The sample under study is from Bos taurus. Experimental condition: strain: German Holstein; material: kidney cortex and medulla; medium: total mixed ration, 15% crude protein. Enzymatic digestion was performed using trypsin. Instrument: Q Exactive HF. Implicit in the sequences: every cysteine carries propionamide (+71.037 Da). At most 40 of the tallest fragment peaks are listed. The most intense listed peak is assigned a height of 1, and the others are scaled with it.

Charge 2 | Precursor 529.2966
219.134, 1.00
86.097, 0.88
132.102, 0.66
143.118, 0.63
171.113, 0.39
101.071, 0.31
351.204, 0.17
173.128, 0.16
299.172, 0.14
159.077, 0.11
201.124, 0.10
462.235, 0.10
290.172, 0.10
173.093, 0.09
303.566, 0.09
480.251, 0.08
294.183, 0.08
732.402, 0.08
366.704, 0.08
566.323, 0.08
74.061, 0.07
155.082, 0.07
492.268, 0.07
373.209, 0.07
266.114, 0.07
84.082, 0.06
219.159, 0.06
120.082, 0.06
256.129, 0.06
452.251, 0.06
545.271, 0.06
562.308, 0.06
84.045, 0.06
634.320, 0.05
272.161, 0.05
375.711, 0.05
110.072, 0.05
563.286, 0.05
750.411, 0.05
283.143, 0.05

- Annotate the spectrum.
  132.10 -> y1 | 219.13 -> y2 | 290.17 -> y3 | 492.27 -> y5 | 171.11 -> b2 | 299.17 -> b3 | 201.12 -> y2-H2O | 272.16 -> y3-H2O | 373.21 -> y4-H2O | 750.41 -> b8-H2O | 143.12 -> a2 | 155.08 -> int. GP | 159.08 -> int. AS | 173.09 -> int. TA | 283.14 -> int. QGP | 74.06 -> immonium T | 84.05 -> immonium Q-NH3 | 86.10 -> immonium L/I | 101.07 -> immonium Q

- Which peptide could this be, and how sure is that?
  AVQGPLTTASL
ID confidence: 99%

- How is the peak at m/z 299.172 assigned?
  m/z 299.172 is labelled b3, which refers to the first 3 residues (AVQ), charge 1+.